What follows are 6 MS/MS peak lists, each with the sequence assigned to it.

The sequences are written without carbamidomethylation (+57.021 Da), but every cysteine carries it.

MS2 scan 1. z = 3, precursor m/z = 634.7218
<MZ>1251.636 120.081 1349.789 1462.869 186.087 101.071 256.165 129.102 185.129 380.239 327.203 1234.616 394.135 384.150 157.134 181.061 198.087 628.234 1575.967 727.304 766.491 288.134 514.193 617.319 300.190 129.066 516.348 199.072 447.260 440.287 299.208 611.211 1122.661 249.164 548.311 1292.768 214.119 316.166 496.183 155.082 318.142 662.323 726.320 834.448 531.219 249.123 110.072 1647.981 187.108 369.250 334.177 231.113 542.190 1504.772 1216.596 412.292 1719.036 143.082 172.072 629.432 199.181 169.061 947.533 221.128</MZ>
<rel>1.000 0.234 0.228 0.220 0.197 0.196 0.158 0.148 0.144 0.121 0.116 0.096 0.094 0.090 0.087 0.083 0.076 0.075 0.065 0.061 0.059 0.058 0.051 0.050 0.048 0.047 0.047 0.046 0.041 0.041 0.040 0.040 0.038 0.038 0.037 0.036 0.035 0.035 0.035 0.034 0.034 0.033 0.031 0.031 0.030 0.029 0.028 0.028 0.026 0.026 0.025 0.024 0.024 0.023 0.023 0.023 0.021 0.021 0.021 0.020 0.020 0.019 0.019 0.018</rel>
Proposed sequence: LAAAILGGIDQIHIK(+8.01)PGAK(+8.01) (secure, 99%)
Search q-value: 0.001
Peak annotations: y13 at 1349.789, y14 at 1462.869, imm Q at 101.071, b3 at 256.165, b2 at 185.129, y4 at 380.239, b4 at 327.203, a2 at 157.134, y15 at 1575.967, y7 at 766.491, y5 at 516.348, b5 at 440.287, a4 at 299.208, y10 at 1122.661, y12 at 1292.768, internal AAA at 214.119, imm H at 110.072, internal AAIL at 369.250, a5 at 412.292, y6 at 629.432

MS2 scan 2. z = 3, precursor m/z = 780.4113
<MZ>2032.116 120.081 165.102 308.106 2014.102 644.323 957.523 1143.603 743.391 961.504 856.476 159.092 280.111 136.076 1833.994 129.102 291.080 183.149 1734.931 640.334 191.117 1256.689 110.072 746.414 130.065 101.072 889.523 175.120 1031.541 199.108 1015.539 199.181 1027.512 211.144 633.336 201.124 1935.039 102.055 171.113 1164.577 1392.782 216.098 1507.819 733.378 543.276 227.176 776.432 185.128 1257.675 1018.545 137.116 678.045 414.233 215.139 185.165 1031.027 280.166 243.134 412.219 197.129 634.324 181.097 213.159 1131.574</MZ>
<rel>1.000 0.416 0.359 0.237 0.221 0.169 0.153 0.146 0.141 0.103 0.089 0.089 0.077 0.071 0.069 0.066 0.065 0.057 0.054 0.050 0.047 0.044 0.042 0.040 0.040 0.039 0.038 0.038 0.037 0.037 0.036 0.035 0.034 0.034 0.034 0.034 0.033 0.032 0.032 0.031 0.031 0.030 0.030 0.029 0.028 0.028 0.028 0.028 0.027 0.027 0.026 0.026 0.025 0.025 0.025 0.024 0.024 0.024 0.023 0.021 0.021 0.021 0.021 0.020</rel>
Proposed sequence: FCPTVNLDK(+8.01)LWTLVTEQTR(+10.01) (secure, 99%)
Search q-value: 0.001
From protein: Large ribosomal subunit protein uL15 (RPL27A, A0A8V0ZL98)
Taxon: Gallus gallus
Peak annotations: y17 at 2032.116, imm F at 120.081, b2 at 308.106, y17-H2O at 2014.102, y5 at 644.323, y8 at 957.523, y9 at 1143.603, y6 at 743.391, y7 at 856.476, imm W at 159.092, a2 at 280.111, y14 at 1734.931, internal PTVNLD at 640.334, y10 at 1256.689, imm Q at 101.072, y3-NH3^2 at 199.108, internal TV at 201.124, imm E at 102.055, y11 at 1392.782, y12 at 1507.819, b12-H2O^2 at 733.378, y4 at 543.276, y1 at 185.128, y17^3 at 678.045, y3 at 414.233, internal TL at 215.139, internal LV-CO at 185.165, internal PTVN at 412.219, internal TL-H2O at 197.129, internal LV at 213.159

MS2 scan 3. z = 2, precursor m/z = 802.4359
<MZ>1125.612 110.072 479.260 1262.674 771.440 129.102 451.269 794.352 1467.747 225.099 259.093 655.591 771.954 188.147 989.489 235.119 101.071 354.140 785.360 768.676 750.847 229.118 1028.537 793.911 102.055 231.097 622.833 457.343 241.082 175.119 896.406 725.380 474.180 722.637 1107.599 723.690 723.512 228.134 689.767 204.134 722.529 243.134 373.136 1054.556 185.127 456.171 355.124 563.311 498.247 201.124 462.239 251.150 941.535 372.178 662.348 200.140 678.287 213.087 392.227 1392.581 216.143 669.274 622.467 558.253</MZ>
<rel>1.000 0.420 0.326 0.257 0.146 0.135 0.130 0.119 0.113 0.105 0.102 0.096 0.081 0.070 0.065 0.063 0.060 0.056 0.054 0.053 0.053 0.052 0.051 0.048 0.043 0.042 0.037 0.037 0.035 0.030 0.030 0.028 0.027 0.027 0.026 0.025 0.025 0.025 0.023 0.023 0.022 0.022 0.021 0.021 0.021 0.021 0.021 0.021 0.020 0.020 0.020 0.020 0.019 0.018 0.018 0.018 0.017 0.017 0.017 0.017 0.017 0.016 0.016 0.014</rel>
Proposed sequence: DLLHPSPEEEK(+8.01)R(+10.01)K(+8.01) (secure, 99%)
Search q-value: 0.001
From protein: 40S ribosomal protein S27 (RPS27, A0A8V1A3Y3)
Taxon: Gallus gallus
Peak annotations: y9 at 1125.612, imm H at 110.072, b4 at 479.260, y10 at 1262.674, a4 at 451.269, internal EE at 259.093, internal HP at 235.119, b2 at 229.118, imm E at 102.055, internal EE-CO at 231.097, y10-H2O^2 at 622.833, y3 at 457.343, internal EE-H2O at 241.082, b12^2 at 725.380, y9-H2O at 1107.599, y9^2 at 563.311, a2 at 201.124, internal LH at 251.150, y7 at 941.535, internal PSPEEE at 669.274

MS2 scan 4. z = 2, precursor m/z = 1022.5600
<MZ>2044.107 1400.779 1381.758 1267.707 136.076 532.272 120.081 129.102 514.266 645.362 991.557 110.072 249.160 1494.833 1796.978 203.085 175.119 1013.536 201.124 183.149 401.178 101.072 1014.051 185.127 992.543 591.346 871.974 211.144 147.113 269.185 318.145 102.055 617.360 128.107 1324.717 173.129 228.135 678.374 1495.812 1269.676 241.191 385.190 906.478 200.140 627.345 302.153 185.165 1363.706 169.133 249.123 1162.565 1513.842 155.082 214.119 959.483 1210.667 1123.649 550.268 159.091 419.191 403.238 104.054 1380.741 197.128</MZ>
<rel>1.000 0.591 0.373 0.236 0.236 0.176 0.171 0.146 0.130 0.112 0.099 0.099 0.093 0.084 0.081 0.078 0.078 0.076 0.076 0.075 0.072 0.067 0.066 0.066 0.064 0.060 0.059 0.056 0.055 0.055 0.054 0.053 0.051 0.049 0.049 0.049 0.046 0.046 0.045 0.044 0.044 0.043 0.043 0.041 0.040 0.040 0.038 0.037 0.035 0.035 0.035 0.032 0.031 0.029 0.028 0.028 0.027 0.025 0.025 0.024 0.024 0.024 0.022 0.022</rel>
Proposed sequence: MAVTFIGNSTAIQELFK(+8.01)R(+10.01) (probable, 85%); something unlisted (outside chance, 15%)
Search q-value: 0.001
From protein: Tubulin beta-7 chain (P09244)
Taxon: Gallus gallus
Peak annotations: precursor at 2044.107, y12 at 1381.758, imm F at 120.081, y13 at 1494.833, b2 at 203.085, precursor-H2O^2 at 1013.536, imm Q at 101.072, precursor-NH3^2 at 1014.051, y1 at 185.127, y15^2 at 871.974, imm E at 102.055, y11 at 1324.717, b4-H2O at 385.190, b3 at 302.153, y10 at 1210.667, y9 at 1123.649, b5 at 550.268, imm M at 104.054

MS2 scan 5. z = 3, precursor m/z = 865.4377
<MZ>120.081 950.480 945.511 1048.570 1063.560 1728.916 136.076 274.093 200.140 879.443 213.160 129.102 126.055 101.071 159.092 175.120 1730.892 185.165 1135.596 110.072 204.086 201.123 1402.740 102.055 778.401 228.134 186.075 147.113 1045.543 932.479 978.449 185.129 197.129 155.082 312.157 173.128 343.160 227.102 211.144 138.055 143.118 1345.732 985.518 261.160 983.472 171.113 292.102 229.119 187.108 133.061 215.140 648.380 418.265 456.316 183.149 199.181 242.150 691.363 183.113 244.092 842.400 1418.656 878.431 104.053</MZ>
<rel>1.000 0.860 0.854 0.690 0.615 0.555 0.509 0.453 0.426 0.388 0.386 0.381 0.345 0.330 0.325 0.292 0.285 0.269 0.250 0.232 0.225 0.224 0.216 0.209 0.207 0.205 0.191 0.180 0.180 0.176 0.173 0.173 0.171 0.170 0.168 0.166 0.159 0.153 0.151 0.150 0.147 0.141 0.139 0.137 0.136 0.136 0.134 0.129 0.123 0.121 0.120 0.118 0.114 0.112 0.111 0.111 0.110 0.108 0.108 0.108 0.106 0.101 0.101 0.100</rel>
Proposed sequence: GIWCVQFSPVDQILATSSADGTLK with an M+1 precursor (probable, 90%)
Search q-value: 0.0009
Peak annotations: imm F at 120.081, y10 at 950.480, y11 at 1063.560, y9 at 879.443, y1-H2O at 129.102, imm Q at 101.071, imm W at 159.092, y4-NH3^2 at 201.123, y8 at 778.401, y1 at 147.113, y11-H2O at 1045.543, y10-H2O at 932.479, b8 at 978.449, internal PVD at 312.157, internal VDQ at 343.160, a2 at 143.118, b2 at 171.113, y4 at 418.265, y7 at 691.363, internal ADG at 244.092

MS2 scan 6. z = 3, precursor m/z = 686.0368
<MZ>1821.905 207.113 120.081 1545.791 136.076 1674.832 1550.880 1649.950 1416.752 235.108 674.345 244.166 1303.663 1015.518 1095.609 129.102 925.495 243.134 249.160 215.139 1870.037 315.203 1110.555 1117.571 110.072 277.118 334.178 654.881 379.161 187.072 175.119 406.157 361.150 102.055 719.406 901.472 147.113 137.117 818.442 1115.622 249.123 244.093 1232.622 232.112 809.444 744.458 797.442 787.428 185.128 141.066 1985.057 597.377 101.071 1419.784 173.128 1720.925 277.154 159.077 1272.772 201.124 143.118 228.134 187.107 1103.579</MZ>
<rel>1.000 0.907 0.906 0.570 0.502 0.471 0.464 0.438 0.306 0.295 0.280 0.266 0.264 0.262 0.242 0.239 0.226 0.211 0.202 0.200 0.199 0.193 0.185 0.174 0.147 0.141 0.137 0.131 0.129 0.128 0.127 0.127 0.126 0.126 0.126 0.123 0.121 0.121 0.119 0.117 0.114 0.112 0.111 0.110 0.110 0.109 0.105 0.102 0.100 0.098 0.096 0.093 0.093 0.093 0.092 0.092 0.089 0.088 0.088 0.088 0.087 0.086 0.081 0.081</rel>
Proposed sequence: ADGYVLEGK(+8.01)ELEFYLR(+10.01)K(+8.01) (secure, 99%)
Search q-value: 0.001
From protein: 40S ribosomal protein S8 (RPS8, A0A8V1A8R2)
Taxon: Gallus gallus
Peak annotations: imm F at 120.081, imm Y at 136.076, y12 at 1550.880, y13 at 1649.950, y15 at 1870.037, y10^2 at 654.881, b2 at 187.072, imm E at 102.055, y11^2 at 719.406, y1-H2O at 137.117, y8 at 1115.622, b3 at 244.093, y5 at 744.458, y16 at 1985.057, y11-H2O at 1419.784, a2 at 159.077

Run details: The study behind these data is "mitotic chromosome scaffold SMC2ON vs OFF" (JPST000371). The sample originates from Gallus gallus. Mitotic chromosome scaffolds isolated from SILAC-labelled cells with SMC2 on or off, mixed, digested and analysed by LC-MS/MS with HCD on an LTQ Orbitrap Velos. Digestion of the proteins employed trypsin. Measured on LTQ Orbitrap Velos.